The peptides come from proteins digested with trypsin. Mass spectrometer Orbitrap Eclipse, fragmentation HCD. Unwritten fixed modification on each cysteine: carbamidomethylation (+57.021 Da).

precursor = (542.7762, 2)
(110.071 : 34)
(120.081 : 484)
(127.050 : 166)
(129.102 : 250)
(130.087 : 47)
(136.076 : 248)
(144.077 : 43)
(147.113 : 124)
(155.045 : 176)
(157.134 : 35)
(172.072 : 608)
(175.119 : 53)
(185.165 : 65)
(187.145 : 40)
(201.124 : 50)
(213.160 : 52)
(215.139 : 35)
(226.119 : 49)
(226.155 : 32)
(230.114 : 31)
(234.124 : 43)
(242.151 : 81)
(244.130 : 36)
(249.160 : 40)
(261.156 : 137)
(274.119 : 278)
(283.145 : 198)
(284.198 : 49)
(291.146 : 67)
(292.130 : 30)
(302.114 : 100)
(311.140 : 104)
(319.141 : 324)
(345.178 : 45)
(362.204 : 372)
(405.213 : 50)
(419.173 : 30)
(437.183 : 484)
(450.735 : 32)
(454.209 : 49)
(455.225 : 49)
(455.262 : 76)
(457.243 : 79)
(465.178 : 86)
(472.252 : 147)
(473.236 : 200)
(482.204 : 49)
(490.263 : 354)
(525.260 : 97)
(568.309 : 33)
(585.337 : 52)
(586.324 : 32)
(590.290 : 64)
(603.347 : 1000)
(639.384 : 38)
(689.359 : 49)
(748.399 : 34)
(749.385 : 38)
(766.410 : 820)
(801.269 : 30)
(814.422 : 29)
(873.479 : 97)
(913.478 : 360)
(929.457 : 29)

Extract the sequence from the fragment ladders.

The 2+ precursor at m/z 542.7762 corresponds to a neutral mass of 1083.538 Da.

The y series is read from the C-terminus and starts from water plus a proton (19.018):
y1 147.113: +128.095 = K
y2 261.156: +114.043 = N
y3 362.204: +101.048 = T
y4 490.263: +128.059 = Q
y5 603.347: +113.084 = L/I
y6 766.410: +163.063 = Y
y7 913.478: +147.068 = F
From the last y ion to the intact peptide (MH+): 171.07 = a gap consistent with G + N

Starting from a proton (1.007), the b series reads from the N-terminus:
b2 172.072: +171.065 = a gap consistent with G + N
b3 319.141: +147.069 = F
b4 482.204: +163.063 = Y

Together the steps give (171.065 Da)FYLQTNK, with each open stretch written as its mass. Each L may be isoleucine.

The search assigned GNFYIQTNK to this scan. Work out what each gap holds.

GN accounts for the 171.065 gap (calc. 171.064).
Whole peptide: calculated 1083.535 Da, measured 1083.538.

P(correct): 0.99
Ions assigned: 120.081 = imm F | 129.102 = y(1)-H2O | 130.087 = y(1)-NH3 | 136.076 = imm Y | 144.077 = a(2) | 147.113 = y(1) | 155.045 = b(2)-NH3 | 172.072 = b(2) | 230.114 = int(QT) | 242.151 = int(IQ) | 244.130 = y(2)-NH3 | 261.156 = y(2) | 283.145 = int(FY-CO) | 291.146 = a(3) | 302.114 = b(3)-NH3 | 311.140 = int(FY) | 319.141 = b(3) | 345.178 = y(3)-NH3 | 362.204 = y(3) | 405.213 = int(YIQ) | 454.209 = a(4) | 457.243 = y(7)++ | 465.178 = b(4)-NH3 | 472.252 = y(4)-H2O | 473.236 = y(4)-NH3 | 482.204 = b(4) | 490.263 = y(4) | 585.337 = y(5)-H2O | 586.324 = y(5)-NH3 | 603.347 = y(5) | 748.399 = y(6)-H2O | 749.385 = y(6)-NH3 | 766.410 = y(6) | 913.478 = y(7)